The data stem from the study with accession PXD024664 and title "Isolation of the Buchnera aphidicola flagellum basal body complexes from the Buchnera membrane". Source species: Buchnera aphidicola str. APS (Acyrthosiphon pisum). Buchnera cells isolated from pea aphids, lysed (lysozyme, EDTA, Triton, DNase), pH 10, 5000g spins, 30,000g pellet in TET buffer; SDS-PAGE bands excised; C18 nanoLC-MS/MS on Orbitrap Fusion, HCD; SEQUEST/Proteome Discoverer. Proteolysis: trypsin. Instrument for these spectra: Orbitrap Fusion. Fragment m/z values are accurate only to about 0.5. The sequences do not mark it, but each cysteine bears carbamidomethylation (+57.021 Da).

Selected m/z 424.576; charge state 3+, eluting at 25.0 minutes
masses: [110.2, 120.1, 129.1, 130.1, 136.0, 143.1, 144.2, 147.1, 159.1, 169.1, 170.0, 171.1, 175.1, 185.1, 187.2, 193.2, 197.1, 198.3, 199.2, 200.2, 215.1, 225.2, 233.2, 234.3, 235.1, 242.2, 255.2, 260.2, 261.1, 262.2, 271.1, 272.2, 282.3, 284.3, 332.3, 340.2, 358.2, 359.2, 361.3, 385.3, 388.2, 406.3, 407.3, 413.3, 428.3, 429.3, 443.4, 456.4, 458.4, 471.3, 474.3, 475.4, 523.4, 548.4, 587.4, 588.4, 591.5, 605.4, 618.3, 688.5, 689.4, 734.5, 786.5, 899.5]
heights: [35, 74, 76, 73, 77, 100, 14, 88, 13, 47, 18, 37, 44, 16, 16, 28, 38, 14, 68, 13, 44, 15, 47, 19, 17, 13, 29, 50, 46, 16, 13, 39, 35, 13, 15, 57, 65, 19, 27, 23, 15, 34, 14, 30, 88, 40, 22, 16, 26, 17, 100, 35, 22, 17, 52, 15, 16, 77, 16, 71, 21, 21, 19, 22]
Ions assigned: y1+ (147.1), y2+ (260.2), y4+ (428.3), y5+ (591.5), y6+ (688.5), y7++ (413.3), y9++ (523.4), b3+ (284.3), b8++ (471.3), y1-H2O+ (129.1), y2-H2O+ (242.2), b6-H2O++ (332.3), a2+ (199.2), immonium H (110.2), immonium Y (136.0), y6+ isotope (689.4)
Top hit: IIGYHPYPAIK
Est. probability: 0.99
Modified residues: none; Molecular formula: C63H94N14O14; Monoisotopic mass: 1270.7074 Da; Cleavages seen: 9 of 10; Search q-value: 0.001; Neutral mass: 1270.706 Da; Order not fixed by the main ion series: none